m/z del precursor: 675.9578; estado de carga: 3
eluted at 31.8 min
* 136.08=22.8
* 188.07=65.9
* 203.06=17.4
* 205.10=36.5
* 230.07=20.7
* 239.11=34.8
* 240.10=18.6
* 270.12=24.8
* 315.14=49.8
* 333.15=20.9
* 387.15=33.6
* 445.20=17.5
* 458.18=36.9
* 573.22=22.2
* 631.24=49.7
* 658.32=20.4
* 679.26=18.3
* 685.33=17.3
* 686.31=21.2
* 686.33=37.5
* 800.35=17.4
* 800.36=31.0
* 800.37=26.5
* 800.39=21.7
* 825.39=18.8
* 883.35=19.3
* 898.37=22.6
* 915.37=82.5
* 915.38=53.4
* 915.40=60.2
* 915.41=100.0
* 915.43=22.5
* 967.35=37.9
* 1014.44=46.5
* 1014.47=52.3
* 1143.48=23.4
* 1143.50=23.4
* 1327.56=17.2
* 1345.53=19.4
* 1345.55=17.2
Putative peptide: DDRWINDVEDSYGQQW
Estimated confidence: very high, 99%
Modified residues: none
Calculated mass: 2024.8500 Da
Error: +0.8 ppm
Bonds covered: 8 of 15
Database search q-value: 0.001
Protein: Sodium/potassium-transporting ATPase subunit alpha-1 (ATP1A1, P05023)
Neutral mass: 2024.852 Da
Fragment assignments:
- 915.40: b7
- 1014.47: b8
- 315.14: y2-H2O
- 686.33: b5
- 458.18: internal NDVE
- 205.10: y1
- 800.37: b6
- 1143.50: b9
- 898.37: b7-NH3
- 333.15: y2
- 883.35: y7
- 1345.55: b11
- 1327.56: b11-H2O

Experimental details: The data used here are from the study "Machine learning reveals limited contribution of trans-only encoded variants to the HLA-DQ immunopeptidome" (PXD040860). The sample under study is from Homo sapiens. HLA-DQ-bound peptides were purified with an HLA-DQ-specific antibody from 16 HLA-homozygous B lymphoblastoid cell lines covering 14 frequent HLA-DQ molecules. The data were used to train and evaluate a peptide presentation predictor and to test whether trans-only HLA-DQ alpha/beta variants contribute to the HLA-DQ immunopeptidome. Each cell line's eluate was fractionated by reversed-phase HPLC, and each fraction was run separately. The peptides were measured without protease digestion. Instrument used: TripleTOF 5600.